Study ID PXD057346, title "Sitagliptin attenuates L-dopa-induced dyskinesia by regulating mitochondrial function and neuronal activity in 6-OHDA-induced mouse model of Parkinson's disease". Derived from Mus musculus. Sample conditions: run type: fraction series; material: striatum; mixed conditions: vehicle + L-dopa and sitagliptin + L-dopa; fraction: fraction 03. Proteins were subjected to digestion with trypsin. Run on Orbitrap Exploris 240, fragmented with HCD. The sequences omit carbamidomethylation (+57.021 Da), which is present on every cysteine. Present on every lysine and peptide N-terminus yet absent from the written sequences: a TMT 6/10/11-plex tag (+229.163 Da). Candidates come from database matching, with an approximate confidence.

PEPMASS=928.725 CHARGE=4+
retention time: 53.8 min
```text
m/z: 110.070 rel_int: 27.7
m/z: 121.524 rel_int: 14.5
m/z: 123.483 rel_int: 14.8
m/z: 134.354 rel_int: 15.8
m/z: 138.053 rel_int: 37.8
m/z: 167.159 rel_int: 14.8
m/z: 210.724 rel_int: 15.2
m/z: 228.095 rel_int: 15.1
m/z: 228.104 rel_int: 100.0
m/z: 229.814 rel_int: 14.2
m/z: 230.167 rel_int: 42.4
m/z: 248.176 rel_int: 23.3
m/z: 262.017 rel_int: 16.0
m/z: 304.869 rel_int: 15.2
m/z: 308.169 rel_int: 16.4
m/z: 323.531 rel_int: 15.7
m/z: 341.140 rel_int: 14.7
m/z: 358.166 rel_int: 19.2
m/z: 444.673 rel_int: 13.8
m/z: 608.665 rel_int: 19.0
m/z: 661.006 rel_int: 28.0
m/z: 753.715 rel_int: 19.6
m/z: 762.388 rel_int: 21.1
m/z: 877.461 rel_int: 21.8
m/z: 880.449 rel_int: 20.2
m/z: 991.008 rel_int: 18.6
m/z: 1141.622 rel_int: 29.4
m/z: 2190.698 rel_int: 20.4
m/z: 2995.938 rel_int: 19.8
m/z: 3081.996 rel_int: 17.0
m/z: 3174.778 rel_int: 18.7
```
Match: AFEGQAHSGKGPAGVELNSM[+15.9949]QPVKETPGNA, tentative, 60%
Neutral mass: 3710.871 Da
Explained peaks:
- 110.070: immonium H
- 341.140: y4-NH3
- 358.166: y4
- 762.388: b5
- 877.461: b14++
- 1141.622: y9